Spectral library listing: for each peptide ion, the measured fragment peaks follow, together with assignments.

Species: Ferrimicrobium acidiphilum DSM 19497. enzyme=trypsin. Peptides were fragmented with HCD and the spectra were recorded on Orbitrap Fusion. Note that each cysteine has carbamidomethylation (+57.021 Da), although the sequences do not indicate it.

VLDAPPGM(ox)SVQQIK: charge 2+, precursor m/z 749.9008
(147.1120, 3) (y1)
(185.1643, 11) (a2)
(213.1591, 8) (b2)
(300.1548, 4) (int LDA)
(328.1863, 24) (b3)
(371.2292, 4) (y3-NH3)
(399.2250, 6) (b4)
(414.1649, 2)
(431.1846, 3)
(463.2240, 3)
(502.2672, 8) (y9++)
(516.3163, 2) (y4)
(518.7937, 17) (y10-CH4SO++)
(550.7927, 100) (y10++)
(576.1171, 2)
(578.2612, 2)
(586.3042, 3) (y11++)
(586.8143, 3)
(617.3016, 3)
(681.2996, 11)
(727.8676, 2)
(730.3867, 4)
(794.3828, 11)
(841.3884, 5)
(858.4450, 4)
(905.4187, 3)
(906.4692, 3) (y8)
(922.4434, 11)
(939.5270, 9) (y9-CH4SO)
(954.4675, 4)
(1003.5247, 32) (y9)
(1005.5093, 9)
(1036.5773, 19) (y10-CH4SO)
(1069.5085, 12)
(1082.5698, 3) (y10-H2O)
(1100.5764, 49) (y10)
(1140.5397, 5)
(1171.6156, 4) (y11)
(1223.6066, 2)
(1286.6392, 12) (y12)
Certainty: probable, 95%

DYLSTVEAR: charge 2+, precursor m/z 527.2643
(179.8559, 5)
(181.0478, 5)
(186.1235, 12)
(211.8116, 6)
(214.1196, 8)
(246.1560, 10) (y2)
(251.1033, 70) (a2)
(279.0983, 43) (b2)
(296.8365, 6)
(375.1984, 10) (y3)
(392.1818, 9) (b3)
(456.3968, 6)
(474.2681, 8) (y4)
(575.3151, 24) (y5)
(617.8378, 13)
(662.3491, 100) (y6)
(775.4337, 62) (y7)
(840.3048, 7)
Certainty: secure, 99%

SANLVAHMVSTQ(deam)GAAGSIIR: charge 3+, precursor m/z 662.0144
(156.0499, 8)
(162.1124, 6)
(209.5585, 6)
(223.6230, 6)
(273.1207, 9) (b3)
(386.2035, 10) (b4)
(393.3505, 6)
(393.4165, 8)
(439.2136, 7) (int VAHM)
(448.2433, 9)
(473.8638, 9)
(488.3185, 16) (y4)
(545.3423, 100) (y5)
(612.2979, 7) (b12-NH3++)
(616.3785, 82) (y6)
(649.3146, 19) (b13++)
(666.3791, 14)
(670.4255, 8)
(684.8362, 9) (b14++)
(687.4179, 26) (y7)
(693.3665, 8) (b7)
(714.8688, 10) (y14++)
(718.6642, 8)
(744.4379, 99) (y8)
(799.9162, 17) (y16++)
(824.4068, 24) (b8)
(856.4689, 12) (y17++)
(873.4847, 31) (y9)
(913.4816, 16) (y18++)
(913.9913, 24) (y18++ iso1)
(923.4783, 40) (b9)
(944.3888, 7)
(974.5444, 13) (y10)
(992.4930, 8) (b10-H2O)
(1010.4939, 12) (b10)
(1011.5164, 14)
(1061.5577, 28) (y11)
(1093.5511, 15) (b11-H2O)
(1115.3279, 7)
(1297.6093, 10) (b13)
Certainty: secure, 99%

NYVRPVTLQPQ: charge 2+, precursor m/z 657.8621
(130.0496, 2) (y1-NH3)
(147.0762, 12) (y1)
(173.3837, 4)
(227.1030, 3) (y2-NH3)
(244.1293, 78) (y2)
(250.1187, 3) (a2)
(278.1136, 2) (b2)
(354.1768, 2) (y3-H2O)
(377.1844, 1) (b3)
(533.2834, 3) (b4)
(543.2725, 2)
(701.4108, 1) (a6)
(729.4036, 3) (b6)
(794.4931, 3)
(812.4398, 3) (b7-H2O)
(830.4524, 5) (b7)
(899.5115, 1)
(915.5405, 7) (a8)
(927.5360, 2)
(938.5450, 1) (y8)
(942.5488, 1)
(943.5381, 13) (b8)
(960.5594, 3)
(1027.5890, 2)
(1037.6086, 2) (y9)
(1043.6002, 33) (a9)
(1054.5698, 3) (b9-NH3)
(1071.5956, 100) (b9)
(1085.5509, 1)
Certainty: secure, 99%